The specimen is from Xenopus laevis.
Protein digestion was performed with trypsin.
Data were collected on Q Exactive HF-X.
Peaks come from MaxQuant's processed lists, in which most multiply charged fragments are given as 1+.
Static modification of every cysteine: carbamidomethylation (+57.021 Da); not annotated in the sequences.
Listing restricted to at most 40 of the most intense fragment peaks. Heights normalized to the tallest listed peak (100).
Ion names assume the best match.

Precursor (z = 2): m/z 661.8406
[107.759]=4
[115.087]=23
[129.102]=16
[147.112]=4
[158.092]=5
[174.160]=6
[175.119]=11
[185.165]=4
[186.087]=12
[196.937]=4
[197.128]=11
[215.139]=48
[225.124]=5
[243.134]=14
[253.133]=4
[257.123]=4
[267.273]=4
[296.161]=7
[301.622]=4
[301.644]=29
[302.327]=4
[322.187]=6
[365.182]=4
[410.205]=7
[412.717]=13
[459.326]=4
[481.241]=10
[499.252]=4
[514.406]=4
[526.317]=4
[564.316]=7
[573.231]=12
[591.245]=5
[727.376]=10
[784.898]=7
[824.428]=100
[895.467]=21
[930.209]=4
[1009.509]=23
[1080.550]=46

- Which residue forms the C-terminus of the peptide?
  Residue: arginine (R).

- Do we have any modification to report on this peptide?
  No reportable modification.

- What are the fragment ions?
  175.119 -> y1 +R; 322.187 -> y2 +F; 564.316 -> y4 +EL; 727.376 -> y5 +Y; 824.428 -> y6 +P; 412.717 -> y6^2; 895.467 -> y7 +A; 1009.509 -> y8 +N; 1080.550 -> y9 +A; 243.134 -> b2 +EI; 499.252 -> b5 +ANA; 158.092 -> y1-NH3; 225.124 -> b2-H2O; 296.161 -> b3-H2O; 410.205 -> b4-H2O; 481.241 -> b5-H2O; 215.139 -> a2; 186.087 -> internal AN; 257.123 -> internal ANA

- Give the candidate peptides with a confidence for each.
  EIANAPYELFR
Confidence in the match: 99%

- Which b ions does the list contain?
  b2 and b5.

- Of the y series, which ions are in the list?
  y1, y2, y4, y5, y6, y7, y8 and y9.

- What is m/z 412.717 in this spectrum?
  The m/z 412.717 peak is y6^2, meaning the last 6 residues (PYELFR), charge 2+.

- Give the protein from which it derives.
  Collagen alpha-2(VI) chain (col6a2.L, Q5FWW2), residues 195 to 205 (other genes whose proteins hold it: 1).